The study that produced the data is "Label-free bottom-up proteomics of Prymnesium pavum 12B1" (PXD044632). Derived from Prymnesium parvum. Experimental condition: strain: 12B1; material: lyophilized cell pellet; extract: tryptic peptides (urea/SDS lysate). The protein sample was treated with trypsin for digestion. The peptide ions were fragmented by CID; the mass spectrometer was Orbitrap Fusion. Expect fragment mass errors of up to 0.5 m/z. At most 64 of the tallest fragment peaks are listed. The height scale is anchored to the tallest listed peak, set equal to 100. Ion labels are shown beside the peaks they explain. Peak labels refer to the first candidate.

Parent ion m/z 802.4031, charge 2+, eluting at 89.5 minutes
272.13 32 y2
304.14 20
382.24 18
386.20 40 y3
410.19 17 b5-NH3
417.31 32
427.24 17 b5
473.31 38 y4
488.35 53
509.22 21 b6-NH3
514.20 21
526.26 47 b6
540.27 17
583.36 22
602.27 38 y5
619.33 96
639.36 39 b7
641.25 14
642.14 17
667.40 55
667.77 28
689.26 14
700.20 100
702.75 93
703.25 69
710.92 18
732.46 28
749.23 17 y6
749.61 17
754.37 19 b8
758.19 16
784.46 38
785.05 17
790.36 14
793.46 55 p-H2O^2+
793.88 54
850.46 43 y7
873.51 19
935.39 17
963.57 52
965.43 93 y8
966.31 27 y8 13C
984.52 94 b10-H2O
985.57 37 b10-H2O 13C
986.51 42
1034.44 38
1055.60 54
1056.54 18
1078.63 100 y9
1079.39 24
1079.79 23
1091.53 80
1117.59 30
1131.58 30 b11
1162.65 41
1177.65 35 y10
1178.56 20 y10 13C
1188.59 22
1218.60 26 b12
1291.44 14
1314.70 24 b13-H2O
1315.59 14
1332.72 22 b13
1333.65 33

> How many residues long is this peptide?
Residues: 15.

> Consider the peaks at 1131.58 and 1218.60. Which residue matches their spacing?
The residue mass of serine (S) is 87.03, which matches the gap of 87.02.

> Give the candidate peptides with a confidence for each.
AAVNAVLDTFESNPR (prob. 99%)

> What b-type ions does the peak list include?
b5, b6, b7, b8, b11, b12 and b13.